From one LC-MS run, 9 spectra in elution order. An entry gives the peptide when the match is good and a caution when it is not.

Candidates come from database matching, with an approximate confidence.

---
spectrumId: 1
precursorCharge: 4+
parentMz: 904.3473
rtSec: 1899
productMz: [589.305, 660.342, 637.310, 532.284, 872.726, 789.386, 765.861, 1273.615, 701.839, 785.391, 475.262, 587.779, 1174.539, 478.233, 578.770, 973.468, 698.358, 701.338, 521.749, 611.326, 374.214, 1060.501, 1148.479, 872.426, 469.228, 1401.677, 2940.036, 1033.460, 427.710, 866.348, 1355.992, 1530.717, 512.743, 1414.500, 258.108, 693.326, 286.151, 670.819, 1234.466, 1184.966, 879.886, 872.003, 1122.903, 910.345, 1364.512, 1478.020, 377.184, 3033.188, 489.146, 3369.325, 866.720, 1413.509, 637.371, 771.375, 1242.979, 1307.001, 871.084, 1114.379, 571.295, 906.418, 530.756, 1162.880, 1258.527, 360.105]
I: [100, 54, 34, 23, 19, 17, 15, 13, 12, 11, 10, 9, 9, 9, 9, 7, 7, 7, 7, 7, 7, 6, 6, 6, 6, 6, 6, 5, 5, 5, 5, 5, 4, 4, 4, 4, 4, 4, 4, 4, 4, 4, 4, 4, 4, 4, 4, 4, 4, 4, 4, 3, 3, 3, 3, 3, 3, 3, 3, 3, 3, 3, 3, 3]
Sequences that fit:
  RPAASGASSSTSNVQEN[+0.9840]GS[+79.9663]GS[+79.9663]EDEDEDEAGGTQAR (very likely, 90%)
Theoretical neutral mass: 3613.3599 Da | Matched intensity: 81% | Bonds covered: 19 of 34
Peak labels:
374.214	y3
475.262	y4
532.284	y5
589.305	y6
660.342	y7
789.386	y8
1033.460	y10
1148.479	y11
611.326	b7
698.358	b8
785.391	b9
872.426	b10
973.468	b11
1060.501	b12
530.756	b12++
1174.539	b13
587.779	b13++
1273.615	b14
637.310	b14++
1401.677	b15
701.338	b15++
1530.717	b16
765.861	b16++
1355.992	b26++
1413.509	b27++
1478.020	b28++
571.295	y6-H2O
286.151	y6-H2O++
771.375	y8-H2O
1162.880	y21-NH3++
427.710	b10-H2O++
478.233	b11-H2O++
521.749	b12-H2O++
578.770	b13-H2O++
1184.966	b24-H3PO4++
1307.001	b26-H3PO4++
1364.512	b27-H3PO4++
258.108	internal QE
360.105	internal DED
489.146	internal EDED
701.839	b15++ 13C

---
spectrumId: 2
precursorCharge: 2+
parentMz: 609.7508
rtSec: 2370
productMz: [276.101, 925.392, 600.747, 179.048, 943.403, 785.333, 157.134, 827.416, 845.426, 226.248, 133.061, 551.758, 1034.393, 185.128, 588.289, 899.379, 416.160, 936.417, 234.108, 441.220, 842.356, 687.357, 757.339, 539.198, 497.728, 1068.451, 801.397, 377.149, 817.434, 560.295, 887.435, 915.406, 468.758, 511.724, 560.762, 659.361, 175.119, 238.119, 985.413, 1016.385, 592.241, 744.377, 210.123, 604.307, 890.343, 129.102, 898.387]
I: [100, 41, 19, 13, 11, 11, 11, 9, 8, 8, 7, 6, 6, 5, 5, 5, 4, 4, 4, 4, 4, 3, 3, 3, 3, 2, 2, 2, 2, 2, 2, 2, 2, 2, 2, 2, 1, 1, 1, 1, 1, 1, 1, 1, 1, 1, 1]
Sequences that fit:
  S[+79.9663]RNTFVGTPC[+57.0215] (toss-up, 55%)
  SRNT[+79.9663]FVGTPC[+57.0215] (toss-up, 45%)
Peak labels under the best match:
179.048	y1
276.101	y2
377.149	y3
539.198	b4
785.333	b6
842.356	b7
943.403	b8
416.160	y4-H2O
441.220	b4-H3PO4
588.289	b5-H3PO4
687.357	b6-H3PO4
744.377	b7-H3PO4
845.426	b8-H3PO4
925.392	b8-H2O
511.724	b9-H2O++
757.339	a6
915.406	a8
560.762	p-H3PO4++
600.747	p-H2O++

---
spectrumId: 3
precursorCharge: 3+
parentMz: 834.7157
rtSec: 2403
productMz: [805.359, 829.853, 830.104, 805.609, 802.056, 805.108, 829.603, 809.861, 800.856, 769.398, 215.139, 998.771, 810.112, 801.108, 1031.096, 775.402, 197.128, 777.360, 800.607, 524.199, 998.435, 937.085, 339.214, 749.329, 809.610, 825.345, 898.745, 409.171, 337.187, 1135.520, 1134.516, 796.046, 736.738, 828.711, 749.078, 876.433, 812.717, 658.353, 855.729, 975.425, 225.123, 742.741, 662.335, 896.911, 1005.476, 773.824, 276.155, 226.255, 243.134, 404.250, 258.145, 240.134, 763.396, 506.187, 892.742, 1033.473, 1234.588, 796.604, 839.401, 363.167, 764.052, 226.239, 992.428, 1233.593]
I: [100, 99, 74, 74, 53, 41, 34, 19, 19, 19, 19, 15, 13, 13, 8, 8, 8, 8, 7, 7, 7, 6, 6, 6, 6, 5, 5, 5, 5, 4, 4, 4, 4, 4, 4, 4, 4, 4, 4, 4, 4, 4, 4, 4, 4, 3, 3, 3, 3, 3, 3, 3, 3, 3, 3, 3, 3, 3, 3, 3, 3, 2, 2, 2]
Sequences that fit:
  RIS[+79.9663]PT[+79.9663]PGKPSGPVSRS[+79.9663]PTPTSR (long shot, 15%)
  RIS[+79.9663]PTPGKPS[+79.9663]GPVSRS[+79.9663]PTPTSR (long shot, 10%)
  RIS[+79.9663]PTPGKPSGPVS[+79.9663]RS[+79.9663]PTPTSR (long shot, 10%)
Peak labels under the best match:
658.353	y6
825.345	y7
1033.473	y19++
839.401	b15++
339.214	b3-H3PO4
802.056	p-H3PO4+++
828.711	p-H2O+++

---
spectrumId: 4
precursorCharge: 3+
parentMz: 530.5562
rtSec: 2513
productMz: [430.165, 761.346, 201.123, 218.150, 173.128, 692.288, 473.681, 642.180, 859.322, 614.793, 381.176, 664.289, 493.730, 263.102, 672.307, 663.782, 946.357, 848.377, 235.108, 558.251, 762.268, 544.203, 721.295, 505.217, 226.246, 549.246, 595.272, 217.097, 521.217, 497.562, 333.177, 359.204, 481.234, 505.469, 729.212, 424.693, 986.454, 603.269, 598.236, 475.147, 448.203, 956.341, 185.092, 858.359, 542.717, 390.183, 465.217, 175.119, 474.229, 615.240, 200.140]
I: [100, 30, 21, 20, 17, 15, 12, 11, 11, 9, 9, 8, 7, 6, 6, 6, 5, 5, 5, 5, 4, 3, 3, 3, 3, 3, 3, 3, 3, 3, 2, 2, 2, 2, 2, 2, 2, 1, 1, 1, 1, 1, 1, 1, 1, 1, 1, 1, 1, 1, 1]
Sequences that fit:
  FDLEGS[+79.9663]EKEDSPR via the M+1 peak (near certain, 99%)
Theoretical neutral mass: 1587.6454 Da | Matched intensity: 18% | Bonds covered: 7 of 12
Peak labels:
175.119	y1
359.204	y3
474.229	y4
603.269	y5
542.717	y9++
663.782	y11++
721.295	y12++
263.102	b2
465.217	y8-H3PO4++
986.454	y9-H3PO4
493.730	y9-H3PO4++
558.251	y10-H3PO4++
598.236	y10-H2O++
614.793	y11-H3PO4++
672.307	y12-H3PO4++
235.108	a2
497.562	p-H3PO4+++
664.289	y11++ 13C

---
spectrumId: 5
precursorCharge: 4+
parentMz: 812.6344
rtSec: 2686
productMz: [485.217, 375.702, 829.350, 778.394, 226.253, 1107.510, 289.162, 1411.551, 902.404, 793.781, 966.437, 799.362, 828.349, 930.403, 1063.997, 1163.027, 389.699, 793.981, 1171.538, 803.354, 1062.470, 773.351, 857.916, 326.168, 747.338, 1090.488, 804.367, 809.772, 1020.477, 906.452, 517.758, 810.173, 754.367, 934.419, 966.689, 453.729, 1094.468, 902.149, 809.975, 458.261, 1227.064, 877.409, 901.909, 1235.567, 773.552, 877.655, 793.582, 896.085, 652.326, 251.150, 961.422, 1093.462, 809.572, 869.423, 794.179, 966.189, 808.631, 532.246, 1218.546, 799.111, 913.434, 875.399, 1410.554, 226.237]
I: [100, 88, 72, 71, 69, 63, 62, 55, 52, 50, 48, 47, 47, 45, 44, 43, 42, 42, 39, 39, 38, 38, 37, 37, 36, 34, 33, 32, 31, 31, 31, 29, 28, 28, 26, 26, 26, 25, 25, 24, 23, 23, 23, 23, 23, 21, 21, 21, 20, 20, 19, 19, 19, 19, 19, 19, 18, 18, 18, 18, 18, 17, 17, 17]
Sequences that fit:
  HISM[+15.9949]PPVQQSSSQQQDHLLSQQSQQN[+0.9840]NR (very likely, 85%)
Theoretical neutral mass: 3246.5072 Da | Matched intensity: 36% | Bonds covered: 13 of 27
Peak labels:
289.162	y2
532.246	y4
747.338	y6
875.399	y7
1090.488	y9
1020.477	y17++
1063.997	y18++
1107.510	y19++
1171.538	y20++
1235.567	y21++
251.150	b2
485.217	b4
778.394	b7
389.699	b7++
906.452	b8
453.729	b8++
517.758	b9++
966.437	b17++
1163.027	y20-NH3++
1227.064	y21-NH3++

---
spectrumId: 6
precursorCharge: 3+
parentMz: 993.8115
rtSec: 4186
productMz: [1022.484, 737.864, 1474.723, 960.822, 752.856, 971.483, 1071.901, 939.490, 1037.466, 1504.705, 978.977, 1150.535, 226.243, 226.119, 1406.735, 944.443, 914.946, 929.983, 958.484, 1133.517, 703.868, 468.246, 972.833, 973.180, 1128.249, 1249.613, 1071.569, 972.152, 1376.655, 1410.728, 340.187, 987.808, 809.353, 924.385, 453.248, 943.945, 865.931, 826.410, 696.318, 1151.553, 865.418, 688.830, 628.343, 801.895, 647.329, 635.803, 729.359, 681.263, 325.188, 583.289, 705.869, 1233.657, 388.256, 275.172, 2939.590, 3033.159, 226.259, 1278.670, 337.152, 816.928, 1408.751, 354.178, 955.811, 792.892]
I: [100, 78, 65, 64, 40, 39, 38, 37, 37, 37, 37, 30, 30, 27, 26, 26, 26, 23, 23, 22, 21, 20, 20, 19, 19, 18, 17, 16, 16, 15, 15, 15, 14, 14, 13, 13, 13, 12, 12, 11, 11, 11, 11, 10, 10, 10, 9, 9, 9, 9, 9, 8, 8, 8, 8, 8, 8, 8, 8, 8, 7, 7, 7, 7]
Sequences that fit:
  RIS[+79.9663]EDKDIPLEQPQVQPTSM[+15.9949]SDLQK via the M+1 peak (very likely, 90%)
Theoretical neutral mass: 2977.4104 Da | Matched intensity: 77% | Bonds covered: 11 of 24
Peak labels:
275.172	y2
388.256	y3
1022.484	y9
1150.535	y10
1249.613	y11
1474.723	y13
737.864	y13++
801.895	y14++
971.483	y17++
681.263	b5
809.353	b6
924.385	b7
1037.466	b8
1376.655	b11
688.830	b11++
1504.705	b12
752.856	b12++
865.418	b14++
914.946	b15++
978.977	b16++
958.484	y9-CH4SO
1133.517	y10-NH3
1410.728	y13-CH4SO
705.869	y13-CH4SO++
729.359	y13-NH3++
792.892	y14-H2O++
583.289	b5-H3PO4
826.410	b7-H3PO4
939.490	b8-H3PO4
1278.670	b11-H3PO4
1406.735	b12-H3PO4
703.868	b12-H3PO4++
929.983	b16-H3PO4++
960.822	p-H3PO4+++
972.152	p-CH4SO+++
987.808	p-NH3+++
226.119	internal QP
325.188	internal PQV
340.187	internal PLE
354.178	internal QPQ
453.248	internal QPQV
468.246	internal PLEQ

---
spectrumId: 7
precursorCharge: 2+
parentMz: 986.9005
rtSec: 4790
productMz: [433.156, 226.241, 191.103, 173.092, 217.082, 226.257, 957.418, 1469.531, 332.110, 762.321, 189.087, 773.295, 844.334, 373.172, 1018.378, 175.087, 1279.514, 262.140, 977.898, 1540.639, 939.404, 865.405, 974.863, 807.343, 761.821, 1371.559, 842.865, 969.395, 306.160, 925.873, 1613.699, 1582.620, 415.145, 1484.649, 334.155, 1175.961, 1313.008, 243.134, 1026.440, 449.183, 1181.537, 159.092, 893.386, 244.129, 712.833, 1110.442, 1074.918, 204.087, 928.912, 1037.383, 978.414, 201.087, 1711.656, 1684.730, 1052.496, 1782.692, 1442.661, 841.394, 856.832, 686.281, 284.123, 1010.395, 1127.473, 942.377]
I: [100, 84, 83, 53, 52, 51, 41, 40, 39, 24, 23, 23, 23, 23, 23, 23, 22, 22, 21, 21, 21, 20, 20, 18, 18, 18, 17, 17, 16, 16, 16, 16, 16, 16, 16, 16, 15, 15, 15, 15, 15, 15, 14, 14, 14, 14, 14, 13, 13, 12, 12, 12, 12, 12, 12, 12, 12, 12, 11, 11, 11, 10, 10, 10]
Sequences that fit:
  SEDTPN[+0.9840]GAALS[+79.9663]TDEIEATA (likely, 75%)
Peak labels:
191.103	y2
262.140	y3
1540.639	y15
217.082	b2
332.110	b3
433.156	b4
773.295	b8
844.334	b9
957.418	b10
1469.531	b14
1582.620	b15
1711.656	b16
1782.692	b17
173.092	y2-H2O
244.129	y3-H2O
373.172	y4-H2O
1442.661	y15-H3PO4
415.145	b4-H2O
939.404	b10-H2O
1026.440	b11-H3PO4
1127.473	b12-H3PO4
1371.559	b14-H3PO4
1484.649	b15-H3PO4
1613.699	b16-H3PO4
1684.730	b17-H3PO4
189.087	a2
977.898	p-H2O++
201.087	internal EA
243.134	internal EI

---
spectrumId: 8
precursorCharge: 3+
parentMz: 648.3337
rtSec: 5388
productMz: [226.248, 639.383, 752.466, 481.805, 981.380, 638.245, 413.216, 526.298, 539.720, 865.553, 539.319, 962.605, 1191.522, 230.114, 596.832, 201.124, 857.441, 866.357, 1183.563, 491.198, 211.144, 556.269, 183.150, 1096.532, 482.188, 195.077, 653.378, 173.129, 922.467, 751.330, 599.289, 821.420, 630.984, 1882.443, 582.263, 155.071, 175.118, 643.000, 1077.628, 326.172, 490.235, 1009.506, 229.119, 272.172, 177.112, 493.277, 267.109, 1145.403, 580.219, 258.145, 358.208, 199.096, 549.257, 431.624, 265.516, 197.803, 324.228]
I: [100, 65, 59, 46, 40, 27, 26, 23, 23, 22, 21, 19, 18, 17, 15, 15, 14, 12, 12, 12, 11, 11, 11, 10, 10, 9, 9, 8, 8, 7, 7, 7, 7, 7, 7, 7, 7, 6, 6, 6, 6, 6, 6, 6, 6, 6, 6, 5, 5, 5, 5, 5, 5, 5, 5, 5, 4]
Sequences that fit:
  TQKC[+47.9847]ELDDPLILIHEK (very likely, 90%)
Theoretical neutral mass: 1941.9717 Da | Matched intensity: 68% | Bonds covered: 11 of 15
Peak labels:
413.216	y3
526.298	y4
639.383	y5
752.466	y6
865.553	y7
962.605	y8
481.805	y8++
1077.628	y9
539.319	y9++
596.832	y10++
653.378	y11++
857.441	y14++
230.114	b2
358.208	b3
638.245	b5
751.330	b6
866.357	b7
981.380	b8
491.198	b8++
539.720	b9++
1191.522	b10
258.145	y2-H2O
482.188	b8-H2O++
183.150	internal PL-CO
201.124	internal LD-CO
211.144	internal PL
229.119	internal LD
267.109	internal HE
324.228	internal PLI
326.172	internal DPL
493.277	internal LIHE

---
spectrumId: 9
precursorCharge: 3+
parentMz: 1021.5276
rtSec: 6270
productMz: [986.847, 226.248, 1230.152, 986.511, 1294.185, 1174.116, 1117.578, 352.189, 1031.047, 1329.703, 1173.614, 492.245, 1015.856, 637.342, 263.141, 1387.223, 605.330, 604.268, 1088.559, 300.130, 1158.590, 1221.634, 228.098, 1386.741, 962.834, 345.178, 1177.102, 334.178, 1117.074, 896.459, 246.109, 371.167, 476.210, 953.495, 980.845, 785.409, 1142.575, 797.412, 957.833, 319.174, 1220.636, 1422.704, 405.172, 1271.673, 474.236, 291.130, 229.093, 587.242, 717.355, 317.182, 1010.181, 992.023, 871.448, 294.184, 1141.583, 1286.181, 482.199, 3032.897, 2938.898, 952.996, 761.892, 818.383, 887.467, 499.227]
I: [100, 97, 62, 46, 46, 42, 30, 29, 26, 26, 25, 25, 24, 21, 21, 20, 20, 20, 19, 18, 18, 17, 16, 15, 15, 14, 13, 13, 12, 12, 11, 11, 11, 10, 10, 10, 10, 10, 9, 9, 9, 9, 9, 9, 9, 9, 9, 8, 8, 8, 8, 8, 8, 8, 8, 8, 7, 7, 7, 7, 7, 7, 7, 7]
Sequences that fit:
  SSAVFIPHGPGAVSDVAAQIRN[+0.9840]GLLQANNAS (near certain, 99%)
Theoretical neutral mass: 3061.5581 Da | Matched intensity: 56% | Bonds covered: 17 of 30 | Source protein: Hypersensitive-induced response protein 3 (HIR3, Q9SRH6)
Peak labels:
291.130	y3
405.172	y4
476.210	y5
604.268	y6
717.355	y7
887.467	y9
1158.590	y11
1271.673	y12
1286.181	y26++
246.109	b3
345.178	b4
492.245	b5
605.330	b6
896.459	b9
1220.636	b13
1422.704	b15
952.996	b20++
1031.047	b21++
1088.559	b22++
1117.074	b23++
1173.614	b24++
1230.152	b25++
1294.185	b26++
1329.703	b27++
1386.741	b28++
587.242	y6-NH3
228.098	b3-H2O
474.236	b5-H2O
1221.634	b25-NH3++
317.182	a4
1015.856	p-NH3+++
229.093	internal NN
300.130	internal ANN
371.167	internal ANNA
953.495	b20++ 13C
1117.578	b23++ 13C
1174.116	b24++ 13C

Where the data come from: The sample comes from Arabidopsis thaliana. Sample details: strain: Col-0; genotype: wild type; material: root; treatment: abscisic acid (ABA); dose: 50 µM; time: 0 min; extract: phosphopeptide enrichment (HAMMOC). The protease used was trypsin. The instrument was Q Exactive, and the fragmentation method was HCD.